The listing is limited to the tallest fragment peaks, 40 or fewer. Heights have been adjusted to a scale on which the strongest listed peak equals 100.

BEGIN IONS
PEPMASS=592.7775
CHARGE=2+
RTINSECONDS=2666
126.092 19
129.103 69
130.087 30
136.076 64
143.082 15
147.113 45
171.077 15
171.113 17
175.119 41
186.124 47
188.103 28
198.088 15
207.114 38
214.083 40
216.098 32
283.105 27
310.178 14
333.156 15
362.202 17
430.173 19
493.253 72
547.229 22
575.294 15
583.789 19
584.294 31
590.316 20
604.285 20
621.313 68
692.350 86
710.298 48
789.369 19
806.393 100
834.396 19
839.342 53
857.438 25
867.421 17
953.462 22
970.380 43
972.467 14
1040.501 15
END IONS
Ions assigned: 175.119 is y1 +R, 493.253 is y4 +GNF, 621.313 is y5 +Q, 692.350 is y6 +A, 806.393 is y7 +N, 953.462 is y8 +F, 1040.501 is y9 +S, 604.285 is y5-NH3, 789.369 is y7-NH3, 214.083 is b3-H2O, 333.156 is FNA internal
Suggested sequence: GSSFNAQGNFR
ID confidence: confident, 99%
Error: +2.9 ppm; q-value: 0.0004; Order not shown by the fragments: G1-S2, G8-F10

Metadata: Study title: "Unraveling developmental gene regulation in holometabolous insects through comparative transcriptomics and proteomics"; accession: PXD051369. The sample material stems from Bombyx mori. The protein sample was treated with trypsin for digestion. Peptides were fragmented with HCD and the spectra were recorded on Orbitrap Exploris 480.